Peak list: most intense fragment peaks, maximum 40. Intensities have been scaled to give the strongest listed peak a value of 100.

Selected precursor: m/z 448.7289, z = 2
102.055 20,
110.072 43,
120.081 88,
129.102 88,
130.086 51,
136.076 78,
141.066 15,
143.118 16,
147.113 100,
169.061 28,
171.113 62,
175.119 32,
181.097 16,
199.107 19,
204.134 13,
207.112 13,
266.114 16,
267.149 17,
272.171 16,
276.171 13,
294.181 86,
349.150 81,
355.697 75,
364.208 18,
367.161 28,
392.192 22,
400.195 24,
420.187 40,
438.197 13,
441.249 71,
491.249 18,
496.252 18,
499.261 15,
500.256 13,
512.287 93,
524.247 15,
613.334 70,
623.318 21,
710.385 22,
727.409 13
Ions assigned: 147.113 is y1 +K, 294.181 is y2 +F, 441.249 is y3 +F, 512.287 is y4 +A, 613.334 is y5 +T, 710.385 is y6 +P, 355.697 is y6++, 129.102 is y1-H2O, 130.086 is y1-NH3, 276.171 is y2-H2O, 169.061 is b2-H2O, 266.114 is b3-H2O, 367.161 is b4-H2O, 438.197 is b5-H2O, 102.055 is a1, 171.113 is int PT-CO, 181.097 is int PT-H2O, 199.107 is int PT, 120.081 is imm. F
Sequences that fit: {"EGPTAFFK": "high"}
Monoisotopic mass: 895.4440 Da | Precursor mass error: -0.8 ppm | Share of listed intensity explained: 64% | Bond coverage: 6 of 7 | Organism: Mus musculus | Observed mass: 895.443 Da | Order not fixed by the main ion series: E1-G2

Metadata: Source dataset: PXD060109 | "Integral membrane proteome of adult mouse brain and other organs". Sample origin: Mus musculus. Protease: trypsin.